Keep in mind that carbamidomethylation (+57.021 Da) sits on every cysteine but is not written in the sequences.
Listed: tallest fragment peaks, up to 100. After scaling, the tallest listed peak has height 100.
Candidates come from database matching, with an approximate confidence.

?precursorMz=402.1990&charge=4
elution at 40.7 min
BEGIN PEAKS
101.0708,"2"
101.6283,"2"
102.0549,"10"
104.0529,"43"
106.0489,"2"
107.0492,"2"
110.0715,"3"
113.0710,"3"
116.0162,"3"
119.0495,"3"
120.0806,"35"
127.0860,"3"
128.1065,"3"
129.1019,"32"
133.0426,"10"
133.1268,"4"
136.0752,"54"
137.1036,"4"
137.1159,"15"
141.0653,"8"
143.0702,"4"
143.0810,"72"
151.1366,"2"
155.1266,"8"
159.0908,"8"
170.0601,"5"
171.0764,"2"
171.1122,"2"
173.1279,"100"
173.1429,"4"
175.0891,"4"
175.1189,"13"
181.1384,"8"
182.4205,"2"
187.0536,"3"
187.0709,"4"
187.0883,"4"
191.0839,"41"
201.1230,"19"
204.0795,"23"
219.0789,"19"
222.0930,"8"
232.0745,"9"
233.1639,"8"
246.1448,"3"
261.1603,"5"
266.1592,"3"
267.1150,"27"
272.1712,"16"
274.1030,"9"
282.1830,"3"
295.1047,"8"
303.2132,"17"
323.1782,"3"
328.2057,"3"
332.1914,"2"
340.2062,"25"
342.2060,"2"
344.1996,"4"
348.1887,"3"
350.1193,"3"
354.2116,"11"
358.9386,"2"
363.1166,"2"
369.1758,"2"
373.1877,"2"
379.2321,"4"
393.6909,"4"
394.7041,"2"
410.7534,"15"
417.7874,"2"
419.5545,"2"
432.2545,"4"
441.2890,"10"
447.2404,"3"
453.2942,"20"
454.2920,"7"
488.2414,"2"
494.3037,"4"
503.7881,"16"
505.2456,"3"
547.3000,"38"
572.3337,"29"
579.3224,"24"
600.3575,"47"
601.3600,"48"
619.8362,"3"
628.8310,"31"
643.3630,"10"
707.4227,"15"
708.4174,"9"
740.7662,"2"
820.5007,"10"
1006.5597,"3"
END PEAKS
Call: SMMYSGELKFEKR
Probability: 60%
Runners-up: AM[Oxidation]MYSGELKFEKR, 35%
The evidence is split between these peptides.
Annotation under the best match: [(175.1189, "y1"), (303.2132, "y2"), (432.2545, "y3"), (579.3224, "y4"), (707.4227, "y5"), (354.2116, "y5++"), (820.5007, "y6"), (410.7534, "y6++"), (1006.5597, "y8"), (503.7881, "y8++"), (547.3000, "y9++"), (628.8310, "y10++"), (419.5545, "y10+++"), (219.0789, "b2"), (350.1193, "b3"), (619.8362, "y10-H2O++"), (191.0839, "a2"), (274.1030, "internal SGE"), (102.0549, "immonium E"), (104.0529, "immonium M"), (120.0806, "immonium F"), (136.0752, "immonium Y")]

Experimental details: Taxonomy: Homo sapiens. Conditions of this sample: extract: whole proteome; method: triplex SILAC (light/medium/heavy), basic reversed-phase fractionation, Q Exactive; silac mix: light lenalidomide 1 uM, medium lenalidomide 10 uM, heavy DMSO; fraction: 07. Proteolysis: trypsin. MS2 fragmentation method: HCD.